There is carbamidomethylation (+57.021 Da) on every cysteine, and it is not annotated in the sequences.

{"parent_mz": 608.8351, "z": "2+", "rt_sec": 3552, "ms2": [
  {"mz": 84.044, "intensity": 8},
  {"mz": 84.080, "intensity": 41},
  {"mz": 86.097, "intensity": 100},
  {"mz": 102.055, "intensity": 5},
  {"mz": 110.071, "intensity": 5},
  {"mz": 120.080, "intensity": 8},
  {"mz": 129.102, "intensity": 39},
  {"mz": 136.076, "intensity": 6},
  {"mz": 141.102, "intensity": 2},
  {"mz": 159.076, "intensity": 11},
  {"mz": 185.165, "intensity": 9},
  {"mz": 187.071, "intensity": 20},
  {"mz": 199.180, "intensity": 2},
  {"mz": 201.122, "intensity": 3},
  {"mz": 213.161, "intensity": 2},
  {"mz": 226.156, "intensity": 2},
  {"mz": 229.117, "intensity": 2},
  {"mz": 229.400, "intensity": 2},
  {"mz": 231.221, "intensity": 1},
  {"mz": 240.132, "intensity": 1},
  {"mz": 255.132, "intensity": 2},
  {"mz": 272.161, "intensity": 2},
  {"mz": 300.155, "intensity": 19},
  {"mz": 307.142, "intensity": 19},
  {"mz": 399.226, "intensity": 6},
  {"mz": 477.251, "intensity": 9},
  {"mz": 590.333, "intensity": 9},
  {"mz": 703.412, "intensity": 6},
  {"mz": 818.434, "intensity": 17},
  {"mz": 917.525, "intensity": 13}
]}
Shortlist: {"DALVDIIGICK": "99%"}
Mods: only the fixed ones
Monoisotopic mass: 1215.6533 Da
Error: +1.9 ppm
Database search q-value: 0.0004
Protein: Replication protein A 70 kDa DNA-binding subunit (Rpa1, Q8VEE4)
Position in protein: 323-333
Stretches of unproven order: D1-A2, G8-I9, C10-K11
Fragment annotation: {"84.080": "immonium K-17", "86.097": "immonium L/I", "129.102": "y1-18", "159.076": "a2", "185.165": "internal LV-28", "187.071": "b2", "201.122": "internal DI-28", "213.161": "internal LV", "229.117": "internal DI", "272.161": "a3", "300.155": "b3", "307.142": "y2", "399.226": "b4", "477.251": "y4", "590.333": "y5", "703.412": "y6", "818.434": "y7", "917.525": "y8"}

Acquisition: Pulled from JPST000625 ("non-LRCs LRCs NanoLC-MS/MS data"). The sample is from Mus musculus. Sample details: material: neural progenitor cells (CD133+CD24–), lateral ganglionic eminence; genotype: Tet-on H2B-GFP transgenic; treatment: doxycycline pulse at E9.5; time: embryonic day 17.5. Proteolysis was carried out with trypsin. Mass spectrometer: Q Exactive.